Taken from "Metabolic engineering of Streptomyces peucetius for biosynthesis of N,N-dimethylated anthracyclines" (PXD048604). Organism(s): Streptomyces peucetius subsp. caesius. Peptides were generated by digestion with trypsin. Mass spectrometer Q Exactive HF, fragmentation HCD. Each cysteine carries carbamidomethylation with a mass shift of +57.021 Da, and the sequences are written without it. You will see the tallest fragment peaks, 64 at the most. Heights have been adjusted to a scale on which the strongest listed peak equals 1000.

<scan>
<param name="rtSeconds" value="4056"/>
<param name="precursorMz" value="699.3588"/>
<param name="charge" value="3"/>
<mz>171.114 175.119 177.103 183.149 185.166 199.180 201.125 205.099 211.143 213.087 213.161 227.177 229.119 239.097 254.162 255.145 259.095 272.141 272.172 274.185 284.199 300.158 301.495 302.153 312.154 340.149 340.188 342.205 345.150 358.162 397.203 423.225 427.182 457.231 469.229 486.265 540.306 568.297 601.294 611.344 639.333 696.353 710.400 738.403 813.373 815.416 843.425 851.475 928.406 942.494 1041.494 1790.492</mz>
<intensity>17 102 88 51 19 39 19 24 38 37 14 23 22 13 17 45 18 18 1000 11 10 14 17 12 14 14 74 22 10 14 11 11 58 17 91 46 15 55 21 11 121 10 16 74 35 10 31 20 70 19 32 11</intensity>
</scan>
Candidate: GFPLEEVAVLLDDPDVDPR (confidence 99%)
Calculated mass: 2095.0474 Da; Mass error: +3.4 ppm; Intensity explained: 90%; Bond coverage: 11 of 18
Fragment ions:
272.172 → y2+
639.333 → int. PLEEVA
175.119 → y1+
469.229 → int. PLEE
177.103 → a2+
340.188 → int. PLE
928.406 → y8+
427.182 → int. DPDV
568.297 → int. PLEEV
183.149 → int. PL-CO
486.265 → y4+
255.145 → y2-NH3+
199.180 → int. LL-CO
211.143 → int. PL
213.087 → int. DP
813.373 → y7+
1041.494 → y9+
843.425 → b8+
205.099 → b2+
227.177 → int. LL
229.119 → int. EV
342.205 → int. LLD
601.294 → y5+
201.125 → int. EV-CO
185.166 → int. VL-CO
942.494 → b9+
259.095 → int. EE
457.231 → int. LLDD
171.114 → int. VA
254.162 → y2-H2O+
213.161 → int. VL
300.158 → int. EVA
340.149 → int. EEV-H2O
358.162 → int. EEV
312.154 → int. PDV
302.153 → b3+
284.199 → int. AVL